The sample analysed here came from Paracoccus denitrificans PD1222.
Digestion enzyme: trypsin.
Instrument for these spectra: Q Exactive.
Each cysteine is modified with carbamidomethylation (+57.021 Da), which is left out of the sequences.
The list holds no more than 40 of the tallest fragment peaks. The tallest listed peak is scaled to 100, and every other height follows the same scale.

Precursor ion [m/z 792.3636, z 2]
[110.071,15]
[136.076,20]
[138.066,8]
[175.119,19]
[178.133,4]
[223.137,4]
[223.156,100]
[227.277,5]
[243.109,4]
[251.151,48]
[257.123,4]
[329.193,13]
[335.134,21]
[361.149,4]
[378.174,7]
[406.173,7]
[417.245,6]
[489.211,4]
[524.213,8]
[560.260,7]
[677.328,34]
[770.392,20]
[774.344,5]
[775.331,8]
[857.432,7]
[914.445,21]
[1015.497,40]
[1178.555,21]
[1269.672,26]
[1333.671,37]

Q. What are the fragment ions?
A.
Y immonium: 136.076
y1: 175.119
int(GNA): 243.109
y3: 329.193
b3: 335.134
a4: 378.174
b4: 406.173
y5: 560.260
y7: 770.392
y8: 857.432
y9: 914.445
y10: 1015.497
y11: 1178.555

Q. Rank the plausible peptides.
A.
1. YGNAYTGSPLCAPGR (confidence 99%)

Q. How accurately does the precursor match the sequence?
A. The mass error is -4.5 ppm, as the calculated m/z is 792.3672.

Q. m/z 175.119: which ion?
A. The peak at m/z 175.119 is the ion y1, which here means the last residue (R), charge 1+.

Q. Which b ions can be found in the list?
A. b3 and b4.

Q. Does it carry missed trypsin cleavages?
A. No, none.